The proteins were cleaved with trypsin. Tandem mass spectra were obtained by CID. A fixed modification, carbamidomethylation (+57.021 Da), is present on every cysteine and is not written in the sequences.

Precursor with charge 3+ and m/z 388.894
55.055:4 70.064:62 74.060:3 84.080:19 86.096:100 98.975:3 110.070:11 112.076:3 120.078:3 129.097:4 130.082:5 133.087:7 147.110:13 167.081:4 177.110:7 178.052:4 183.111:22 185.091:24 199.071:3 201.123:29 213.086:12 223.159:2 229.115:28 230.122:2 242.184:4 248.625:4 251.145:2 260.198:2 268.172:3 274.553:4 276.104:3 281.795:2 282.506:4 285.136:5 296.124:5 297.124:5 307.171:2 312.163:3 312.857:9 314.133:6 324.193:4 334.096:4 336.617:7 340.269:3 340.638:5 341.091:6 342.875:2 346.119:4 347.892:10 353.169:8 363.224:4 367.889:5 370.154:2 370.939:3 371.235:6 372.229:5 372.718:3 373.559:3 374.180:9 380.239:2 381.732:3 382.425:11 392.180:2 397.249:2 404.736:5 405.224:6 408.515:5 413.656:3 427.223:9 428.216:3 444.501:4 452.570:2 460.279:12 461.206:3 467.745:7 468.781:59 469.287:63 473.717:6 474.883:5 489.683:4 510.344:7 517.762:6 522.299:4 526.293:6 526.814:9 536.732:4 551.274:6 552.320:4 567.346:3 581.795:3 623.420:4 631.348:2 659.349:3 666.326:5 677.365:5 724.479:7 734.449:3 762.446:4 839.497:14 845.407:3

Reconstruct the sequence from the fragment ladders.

The precursor, m/z 388.894 with charge state 3+, has neutral mass 1163.660 Da.

Beginning at water plus a proton (19.018), read the y ions from the C-terminus:
y1 147.110: +128.092 = K
y2 260.198: +113.088 = L/I
y3 397.249: +137.051 = H
y4 510.344: +113.095 = L/I
y5 623.420: +113.076 = L/I
y6 724.479: +101.059 = T
y7 839.497: +115.018 = D
Interval from the last y ion to the full peptide (MH+): 325.17 = a gap (residues unknown)

Putting the steps together: [325.17]DTLLHLK. This is not a full sequence. L = Leu or Ile.

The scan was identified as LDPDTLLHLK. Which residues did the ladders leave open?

- LDP: calculated 325.164, observed 325.17
Calculated mass 1163.655 Da; observed 1163.660 Da.

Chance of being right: 99%
Interpreted peaks: 70.064 = P immonium | 74.060 = y1++ | 84.080 = K-NH3 immonium | 86.096 = L/I immonium | 110.070 = H immonium | 147.110 = y1+ | 185.091 = internal DP-CO | 201.123 = a2+ | 213.086 = internal DP | 229.115 = b2+ | 242.184 = y2-H2O+ | 260.198 = y2+ | 296.124 = internal PDT-H2O | 312.857 = y8+++ | 314.133 = internal PDT | 397.249 = y3+ | 468.781 = y8++ | 469.287 = y8++ isotope | 510.344 = y4+ | 526.293 = y9++ | 623.420 = y5+ | 677.365 = internal PDTLLH | 724.479 = y6+ | 839.497 = y7+